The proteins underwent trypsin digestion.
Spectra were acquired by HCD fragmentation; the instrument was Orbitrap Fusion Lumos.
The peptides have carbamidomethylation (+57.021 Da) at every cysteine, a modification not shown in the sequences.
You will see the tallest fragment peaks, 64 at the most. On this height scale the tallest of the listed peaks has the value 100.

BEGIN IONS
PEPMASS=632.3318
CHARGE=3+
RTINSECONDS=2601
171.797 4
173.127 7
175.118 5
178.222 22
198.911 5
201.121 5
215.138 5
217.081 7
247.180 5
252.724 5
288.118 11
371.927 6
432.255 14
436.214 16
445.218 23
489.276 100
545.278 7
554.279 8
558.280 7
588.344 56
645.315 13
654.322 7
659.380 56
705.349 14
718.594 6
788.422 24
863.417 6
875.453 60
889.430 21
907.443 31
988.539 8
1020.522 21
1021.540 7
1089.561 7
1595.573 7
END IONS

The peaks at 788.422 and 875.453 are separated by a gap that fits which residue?
A gap of 87.031 fits serine (S), residue mass 87.032.

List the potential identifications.
LRACGFTTLSEAVGSAVR 0.99

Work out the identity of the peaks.
y1 at 175.12, y4 at 432.26, y5 at 489.28, y6 at 588.34, y7 at 659.38, y8 at 788.42, y9 at 875.45, y10 at 988.54, b5 at 558.28, b6 at 705.35, b8 at 907.44, b9 at 1020.52, b10++ at 554.28, b12++ at 654.32, b8-H2O at 889.43, b8-H2O++ at 445.22, b10-H2O++ at 545.28, b12-H2O++ at 645.32, LS-CO internal at 173.13, LS internal at 201.12, TL internal at 215.14, SE internal at 217.08, SEA internal at 288.12